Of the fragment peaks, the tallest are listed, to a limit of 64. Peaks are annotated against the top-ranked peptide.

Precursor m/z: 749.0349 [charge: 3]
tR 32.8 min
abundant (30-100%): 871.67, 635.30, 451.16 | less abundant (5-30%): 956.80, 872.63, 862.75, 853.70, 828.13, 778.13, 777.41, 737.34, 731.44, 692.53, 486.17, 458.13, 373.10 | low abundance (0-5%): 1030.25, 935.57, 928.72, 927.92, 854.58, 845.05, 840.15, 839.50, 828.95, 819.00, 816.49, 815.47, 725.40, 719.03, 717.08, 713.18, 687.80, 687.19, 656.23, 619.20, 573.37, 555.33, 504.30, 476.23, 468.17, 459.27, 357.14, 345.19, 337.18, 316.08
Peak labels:
b4-H2O+ 373.10
b5-H2O+ 486.17
y19+++ 687.19
b8-H2O+ 731.44
y14++ 777.41
y15++ 828.13
y16++ 871.67
y17++ 927.92
y18++ 956.80
What it could be: {"EGFGISTGLM[+15.9949]TTVHSYTATQK": 0.90}
Formula: C97H153N25O34S | Calculated mass: 2244.0732 Da | Precursor error: +4.3 ppm | Cleavages seen: 6 of 20 | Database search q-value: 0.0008

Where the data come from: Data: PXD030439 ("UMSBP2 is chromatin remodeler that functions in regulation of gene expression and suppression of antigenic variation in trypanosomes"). The biological material was derived from Trypanosoma brucei. The sample: material: cell lysate; treatment: affinity pull-down with TbUMSBP2 bait; extract: high-salt eluate, SDS-PAGE gel band, tryptic digest. Digested with trypsin. Mass spectrometer: LTQ Orbitrap. Fragmentation method: CID. Expect fragment mass errors of up to 0.5 m/z.